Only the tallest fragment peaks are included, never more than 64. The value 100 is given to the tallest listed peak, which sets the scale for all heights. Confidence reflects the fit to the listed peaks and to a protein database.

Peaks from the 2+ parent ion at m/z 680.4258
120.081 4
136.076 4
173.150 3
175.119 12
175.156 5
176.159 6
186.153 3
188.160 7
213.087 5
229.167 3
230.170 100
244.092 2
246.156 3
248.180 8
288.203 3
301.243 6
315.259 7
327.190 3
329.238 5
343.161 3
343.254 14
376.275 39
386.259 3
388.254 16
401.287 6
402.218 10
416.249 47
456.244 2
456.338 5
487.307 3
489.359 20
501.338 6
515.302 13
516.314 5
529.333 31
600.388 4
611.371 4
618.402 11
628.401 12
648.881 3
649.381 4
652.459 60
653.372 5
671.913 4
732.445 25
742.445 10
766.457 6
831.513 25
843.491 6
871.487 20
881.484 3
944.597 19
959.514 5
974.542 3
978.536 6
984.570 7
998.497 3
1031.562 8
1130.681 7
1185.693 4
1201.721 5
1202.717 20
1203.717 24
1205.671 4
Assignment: [+229.1629]-WIVNEIK[+229.1629]
How sure: 99%
Lower-ranked matches: nothing close
Formula: C59[13C]8H108N12[15N]2O15; Calculated monoisotopic mass: 1358.8328 Da; Error: +3.1 ppm; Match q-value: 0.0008; Order not fixed by the main ion series: none
Peak identities:
230.17	whole tag
416.25	b1
376.28	y1
529.33	b2
831.51	y5
732.45	y4
489.36	y2
871.49	b5
944.60	y6
388.25	a1
628.40	b3
618.40	y3
742.45	b4
984.57	b6
843.49	a5
501.34	a2
600.39	y3-H2O
671.91	parent-NH3^2+
343.16	internal VNE
244.09	internal NE
456.24	internal IVNE

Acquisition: Sample from Drosophila melanogaster. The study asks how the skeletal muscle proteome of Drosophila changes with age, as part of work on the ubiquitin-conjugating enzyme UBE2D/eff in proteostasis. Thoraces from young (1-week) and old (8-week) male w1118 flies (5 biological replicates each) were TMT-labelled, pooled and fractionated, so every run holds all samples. Protein digestion was performed with trypsin. Instrument: Orbitrap Fusion; fragmentation: HCD.